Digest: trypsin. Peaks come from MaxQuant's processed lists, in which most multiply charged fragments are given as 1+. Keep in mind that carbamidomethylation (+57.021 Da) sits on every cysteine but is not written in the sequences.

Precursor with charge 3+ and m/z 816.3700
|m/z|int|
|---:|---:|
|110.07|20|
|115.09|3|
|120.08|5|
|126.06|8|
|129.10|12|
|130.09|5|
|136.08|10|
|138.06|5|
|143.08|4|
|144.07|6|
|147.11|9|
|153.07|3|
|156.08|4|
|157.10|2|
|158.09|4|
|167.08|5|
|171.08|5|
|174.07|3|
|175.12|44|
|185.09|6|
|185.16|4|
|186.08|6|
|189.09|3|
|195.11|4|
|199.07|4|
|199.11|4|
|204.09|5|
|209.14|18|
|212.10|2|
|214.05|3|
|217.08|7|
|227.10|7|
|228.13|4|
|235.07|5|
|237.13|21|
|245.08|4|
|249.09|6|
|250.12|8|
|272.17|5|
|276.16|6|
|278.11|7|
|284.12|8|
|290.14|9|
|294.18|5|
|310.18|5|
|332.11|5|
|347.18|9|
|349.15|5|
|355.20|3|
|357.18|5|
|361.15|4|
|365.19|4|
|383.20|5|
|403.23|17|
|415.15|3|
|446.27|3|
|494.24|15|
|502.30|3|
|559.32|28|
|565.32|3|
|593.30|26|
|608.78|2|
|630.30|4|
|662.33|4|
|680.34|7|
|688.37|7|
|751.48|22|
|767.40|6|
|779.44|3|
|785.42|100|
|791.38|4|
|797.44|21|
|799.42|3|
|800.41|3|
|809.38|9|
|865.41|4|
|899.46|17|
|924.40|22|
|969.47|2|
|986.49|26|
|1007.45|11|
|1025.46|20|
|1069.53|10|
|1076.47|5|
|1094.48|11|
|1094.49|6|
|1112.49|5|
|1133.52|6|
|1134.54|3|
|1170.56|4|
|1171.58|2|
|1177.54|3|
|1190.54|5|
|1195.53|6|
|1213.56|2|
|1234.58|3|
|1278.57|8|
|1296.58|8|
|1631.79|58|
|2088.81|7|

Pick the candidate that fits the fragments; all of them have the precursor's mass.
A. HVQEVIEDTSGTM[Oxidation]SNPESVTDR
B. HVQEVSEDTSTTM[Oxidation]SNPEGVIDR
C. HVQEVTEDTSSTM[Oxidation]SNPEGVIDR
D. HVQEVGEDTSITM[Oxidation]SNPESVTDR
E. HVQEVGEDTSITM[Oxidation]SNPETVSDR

Answer: B
Count the b and y ions that match: 7 for A, 20 for B, 15 for C, 7 for D and 7 for E.

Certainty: 0.99
Fragment assignments:
175.12,y1 +R
290.14,y2 +D
403.23,y3 +I
502.30,y4 +V
559.32,y5 +G
688.37,y6 +E
785.42,y7 +P
899.46,y8 +N
986.49,y9 +S
1133.52,y10 +M[Oxidation]
1234.58,y11 +T
237.13,b2 +HV
365.19,b3 +Q
494.24,b4 +E
593.30,b5 +V
680.34,b6 +S
809.38,b7 +E
924.40,b8 +D
1025.46,b9 +T
1112.49,b10 +S
158.09,y1-NH3
767.40,y7-H2O
969.47,y9-NH3
1069.53,y10-CH4SO
608.78,y11-H2O++
347.18,b3-H2O
662.33,b6-H2O
791.38,b7-H2O
1007.45,b9-H2O
1094.48,b10-H2O
1195.53,b11-H2O
1296.58,b12-H2O
209.14,a2
129.10,int(GV-CO)
157.10,int(GV)
171.08,int(TS-H2O)
189.09,int(TS)
199.07,int(SE-H2O)
199.11,int(PE-CO)
212.10,int(NP)
217.08,int(SE)
227.10,int(PE)
228.13,int(VQ)
235.07,int(M[Oxidation]S)
245.08,int(ED)
249.09,int(TM[Oxidation])
284.12,int(PEG)
357.18,int(VQE)
110.07,Imm-H